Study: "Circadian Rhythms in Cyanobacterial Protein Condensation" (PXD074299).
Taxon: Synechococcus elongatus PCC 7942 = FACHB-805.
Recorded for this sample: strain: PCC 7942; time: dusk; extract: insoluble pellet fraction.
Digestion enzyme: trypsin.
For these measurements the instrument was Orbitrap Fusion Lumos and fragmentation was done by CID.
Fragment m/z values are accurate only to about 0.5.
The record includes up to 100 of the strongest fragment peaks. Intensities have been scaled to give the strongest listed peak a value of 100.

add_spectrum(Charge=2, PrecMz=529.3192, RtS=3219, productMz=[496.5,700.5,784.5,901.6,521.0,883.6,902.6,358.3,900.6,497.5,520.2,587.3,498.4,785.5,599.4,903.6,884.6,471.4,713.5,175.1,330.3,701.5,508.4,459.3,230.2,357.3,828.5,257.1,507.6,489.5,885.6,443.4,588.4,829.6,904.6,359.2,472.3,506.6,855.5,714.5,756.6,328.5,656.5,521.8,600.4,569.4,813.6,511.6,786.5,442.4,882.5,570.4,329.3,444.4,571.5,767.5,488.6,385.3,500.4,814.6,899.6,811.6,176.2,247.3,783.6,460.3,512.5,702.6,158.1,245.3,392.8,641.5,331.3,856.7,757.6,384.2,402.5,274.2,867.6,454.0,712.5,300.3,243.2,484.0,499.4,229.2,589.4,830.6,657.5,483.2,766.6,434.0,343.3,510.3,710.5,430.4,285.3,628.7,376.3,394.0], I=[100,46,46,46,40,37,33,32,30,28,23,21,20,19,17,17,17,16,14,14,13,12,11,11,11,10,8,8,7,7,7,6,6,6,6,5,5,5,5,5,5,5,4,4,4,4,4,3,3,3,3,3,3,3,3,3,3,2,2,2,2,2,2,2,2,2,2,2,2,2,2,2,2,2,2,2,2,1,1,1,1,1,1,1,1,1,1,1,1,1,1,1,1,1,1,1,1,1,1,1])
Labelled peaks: 175.1 y(1), 459.3 y(5), 230.2 y(5)++, 587.3 y(6), 700.5 y(7), 358.3 b(1), 471.4 b(2), 599.4 b(3), 656.5 b(4), 713.5 b(5), 784.5 b(6), 883.6 b(7), 257.1 y(2)-NH3, 385.3 y(4)-NH3, 569.4 y(6)-H2O, 767.5 b(6)-NH3, 330.3 a(1), 443.4 a(2), 855.5 a(7), 520.2 prec-H2O++, 359.2 b(1) iso1, 460.3 y(5) iso1, 472.3 b(2) iso1, 588.4 y(6) iso1, 600.4 b(3) iso1, 657.5 b(4) iso1, 701.5 y(7) iso1, 714.5 b(5) iso1, 785.5 b(6) iso1, 884.6 b(7) iso1
Best match: (+229.16)-QIQGGAVR, 99%
Modifications: a TMT 6/10/11-plex tag on the N-terminus | Formula: C42[13C]4H81N14[15N]O13 | Error: -0.4 ppm | Intensity explained: 46% | Cleavages seen: 7 of 7 | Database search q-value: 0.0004 | Protein match: Tyrosine--tRNA ligase (tyrS, Q31K19) | Location: 359-366 | Order not fixed by the main ion series: none